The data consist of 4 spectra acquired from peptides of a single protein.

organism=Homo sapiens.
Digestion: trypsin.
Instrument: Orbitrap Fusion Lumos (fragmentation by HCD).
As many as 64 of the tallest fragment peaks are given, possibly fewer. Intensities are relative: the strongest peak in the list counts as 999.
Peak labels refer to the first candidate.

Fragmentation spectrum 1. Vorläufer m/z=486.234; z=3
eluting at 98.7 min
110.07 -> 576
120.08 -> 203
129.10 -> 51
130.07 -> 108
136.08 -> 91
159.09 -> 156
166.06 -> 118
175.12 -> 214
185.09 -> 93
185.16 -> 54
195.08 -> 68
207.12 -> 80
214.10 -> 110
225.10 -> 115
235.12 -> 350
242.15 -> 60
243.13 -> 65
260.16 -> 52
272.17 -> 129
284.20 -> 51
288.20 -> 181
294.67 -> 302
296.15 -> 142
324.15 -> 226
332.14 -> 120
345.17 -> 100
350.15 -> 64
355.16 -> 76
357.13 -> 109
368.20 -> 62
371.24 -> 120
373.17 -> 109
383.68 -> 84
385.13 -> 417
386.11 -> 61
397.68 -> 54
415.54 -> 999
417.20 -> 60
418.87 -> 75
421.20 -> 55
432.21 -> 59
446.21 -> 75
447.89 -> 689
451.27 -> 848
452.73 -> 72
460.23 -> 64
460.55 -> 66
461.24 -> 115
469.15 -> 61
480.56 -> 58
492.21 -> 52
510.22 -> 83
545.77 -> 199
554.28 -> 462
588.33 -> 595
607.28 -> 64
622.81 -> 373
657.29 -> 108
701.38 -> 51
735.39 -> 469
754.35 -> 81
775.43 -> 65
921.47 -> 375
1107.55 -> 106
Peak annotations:
mz,ion
415.54,y(8)^3
451.27,y(3)
447.89,y(9)^3
588.33,y(4)
110.07,H immonium
735.39,y(5)
554.28,y(7)^2
921.47,y(6)
622.81,y(8)^2
235.12,int(PH)
294.67,y(4)^2
324.15,int(HW)
175.12,y(1)
120.08,F immonium
545.77,y(7)-17^2
288.20,y(2)
159.09,W immonium
296.15,int(HW-28)
332.14,b(3)-18
461.24,y(6)^2
373.17,int(WW)
657.29,int(HWWF)
1107.55,y(7)
345.17,int(WW-28)
185.09,a(2)
136.08,Y immonium
510.22,int(HWW)
754.35,int(PHWWF)
207.12,int(PH-28)
452.73,y(6)-17^2
195.08,b(2)-18
350.15,b(3)
607.28,int(PHWW)
368.20,y(5)^2
480.56,p-17^3
421.20,int(PHW)
Peptide candidates:
1) DPHWWFHYLR - confident, 99%

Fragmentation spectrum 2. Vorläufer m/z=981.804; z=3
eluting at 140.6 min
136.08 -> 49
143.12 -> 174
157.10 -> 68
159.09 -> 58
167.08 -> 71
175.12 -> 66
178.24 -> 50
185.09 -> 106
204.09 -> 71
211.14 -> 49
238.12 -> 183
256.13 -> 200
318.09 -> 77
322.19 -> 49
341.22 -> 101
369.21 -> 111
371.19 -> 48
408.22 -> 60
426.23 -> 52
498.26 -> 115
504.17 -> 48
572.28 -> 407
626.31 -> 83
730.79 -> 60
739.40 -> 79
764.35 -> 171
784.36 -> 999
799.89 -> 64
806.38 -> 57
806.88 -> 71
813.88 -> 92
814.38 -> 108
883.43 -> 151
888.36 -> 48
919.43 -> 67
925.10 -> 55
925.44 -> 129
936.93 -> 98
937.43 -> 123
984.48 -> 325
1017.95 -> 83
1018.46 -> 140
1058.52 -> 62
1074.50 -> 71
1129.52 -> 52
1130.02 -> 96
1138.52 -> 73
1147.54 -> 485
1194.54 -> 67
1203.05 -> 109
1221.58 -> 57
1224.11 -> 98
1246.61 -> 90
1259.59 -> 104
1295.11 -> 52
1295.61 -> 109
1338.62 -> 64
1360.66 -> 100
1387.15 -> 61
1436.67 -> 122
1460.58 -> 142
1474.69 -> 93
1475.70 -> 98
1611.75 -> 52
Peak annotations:
mz,ion
784.36,y(6)
1147.54,y(9)
572.28,y(4)
984.48,y(8)
256.13,int(PSA)
238.12,int(PSA-18)
143.12,a(2)
883.43,y(7)
1018.46,y(16)^2 isotope
925.44,y(23)^3 isotope
498.26,int(PSALE)
369.21,int(LPSA)
1295.61,y(21)^2 isotope
1203.05,y(19)^2
185.09,int(PS)
1259.59,y(20)^2
1360.66,y(11)
1475.70,y(12) isotope
1130.02,y(18)-17^2
1474.69,y(12)
1246.61,y(10)
1017.95,y(16)^2
626.31,int(PSALEQ)
1138.52,y(18)^2
806.88,y(13)^2 isotope
1074.50,y(17)^2
167.08,int(PS-18)
157.10,int(PS-28)
1194.54,y(19)-17^2
175.12,y(1)
1338.62,y(22)^2
1387.15,y(23)^2
408.22,b(5)-18
806.38,y(13)^2
925.10,y(23)^3
426.23,b(5)
1129.52,y(9)-18
1611.75,y(13)
1295.11,y(21)^2
136.08,Y immonium
322.19,y(2)
211.14,int(LP)
371.19,int(LEQ)
Peptide candidates:
1) GLPSALEQLYMEHNNVYTVPDSYFR - confident, 99%

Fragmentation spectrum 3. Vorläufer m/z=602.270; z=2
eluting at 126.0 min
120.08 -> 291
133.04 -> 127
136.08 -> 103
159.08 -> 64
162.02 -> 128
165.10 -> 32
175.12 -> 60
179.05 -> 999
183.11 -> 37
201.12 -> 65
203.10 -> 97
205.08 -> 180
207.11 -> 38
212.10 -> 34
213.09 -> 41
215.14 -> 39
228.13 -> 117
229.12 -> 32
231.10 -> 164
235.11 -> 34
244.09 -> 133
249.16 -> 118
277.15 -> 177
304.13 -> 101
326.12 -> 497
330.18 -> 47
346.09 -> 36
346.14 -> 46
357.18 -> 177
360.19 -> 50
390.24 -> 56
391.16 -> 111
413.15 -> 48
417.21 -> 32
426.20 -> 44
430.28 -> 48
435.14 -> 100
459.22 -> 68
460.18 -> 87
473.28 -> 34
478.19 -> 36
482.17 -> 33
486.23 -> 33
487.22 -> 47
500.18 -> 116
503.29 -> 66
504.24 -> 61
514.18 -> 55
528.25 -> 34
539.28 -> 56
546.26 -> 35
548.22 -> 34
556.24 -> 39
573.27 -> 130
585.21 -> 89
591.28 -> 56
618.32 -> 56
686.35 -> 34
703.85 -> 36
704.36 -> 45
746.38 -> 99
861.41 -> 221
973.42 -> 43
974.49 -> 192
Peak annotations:
mz,ion
179.05,y(1)
326.12,y(2)
120.08,F immonium
861.41,b(8)-17
357.18,b(3)
244.09,int(NE)
573.27,b(5)-18
133.04,C(cam) immonium
228.13,b(2)
500.18,y(4)
391.16,int(NEF)
201.12,int(SI)
504.24,b(4)
591.28,b(5)
413.15,y(3)
487.22,b(4)-17
704.36,b(6)
207.11,int(FS-28)
183.11,int(SI-18)
478.19,int(NEFS)
235.11,int(FS)
686.35,b(6)-18
482.17,y(4)-18
486.23,b(4)-18
Peptide candidates:
1) INEFSISSFC[+57.0215] - confident, 99%

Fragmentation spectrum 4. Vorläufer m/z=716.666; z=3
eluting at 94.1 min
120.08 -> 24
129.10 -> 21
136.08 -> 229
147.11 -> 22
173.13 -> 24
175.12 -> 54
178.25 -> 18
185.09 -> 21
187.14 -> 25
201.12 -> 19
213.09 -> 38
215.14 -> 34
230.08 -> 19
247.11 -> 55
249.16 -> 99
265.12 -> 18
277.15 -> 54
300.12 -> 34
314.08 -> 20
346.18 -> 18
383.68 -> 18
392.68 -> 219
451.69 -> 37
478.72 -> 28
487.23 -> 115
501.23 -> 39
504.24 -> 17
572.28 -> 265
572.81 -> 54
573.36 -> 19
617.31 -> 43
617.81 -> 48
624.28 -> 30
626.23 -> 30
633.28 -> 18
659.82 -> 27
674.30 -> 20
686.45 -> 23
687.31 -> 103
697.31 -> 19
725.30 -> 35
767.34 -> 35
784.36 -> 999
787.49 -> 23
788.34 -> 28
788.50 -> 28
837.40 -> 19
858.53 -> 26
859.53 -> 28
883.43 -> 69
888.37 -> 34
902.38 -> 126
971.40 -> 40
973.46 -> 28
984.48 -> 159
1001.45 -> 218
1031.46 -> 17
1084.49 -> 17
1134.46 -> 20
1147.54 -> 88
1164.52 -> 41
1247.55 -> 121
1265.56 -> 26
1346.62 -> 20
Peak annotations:
mz,ion
784.36,y(6)
572.28,y(4)
136.08,Y immonium
392.68,y(6)^2
1001.45,b(8)
984.48,y(8)
902.38,b(7)
1247.55,b(10)-18
687.31,y(5)
249.16,a(2)
1147.54,y(9)
883.43,y(7)
247.11,int(YT-18)
277.15,b(2)
175.12,y(1)
1164.52,b(9)
501.23,b(8)^2
213.09,int(PD)
451.69,b(7)^2
767.34,y(6)-17
300.12,int(PDS)
624.28,b(10)-18^2
973.46,a(8)
788.34,b(6)
1265.56,b(10)
120.08,F immonium
173.13,int(TV-28)
185.09,int(PD-28)
1346.62,b(11)-18
674.30,b(5)
201.12,int(TV)
265.12,int(YT)
383.68,y(6)-18^2
633.28,b(10)^2
Peptide candidates:
1) LYMEHNNVYTVPDSYFR - confident, 99%

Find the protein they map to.
Fibromodulin (FMOD, Q06828).

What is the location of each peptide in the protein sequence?
DPHWWFHYLR (23-32), GLPSALEQLYMEHNNVYTVPDSYFR (241-265), LYMEHNNVYTVPDSYFR (249-265), INEFSISSFC (325-334).

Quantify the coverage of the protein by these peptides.
Sequence coverage: 45/376 residues, 12%.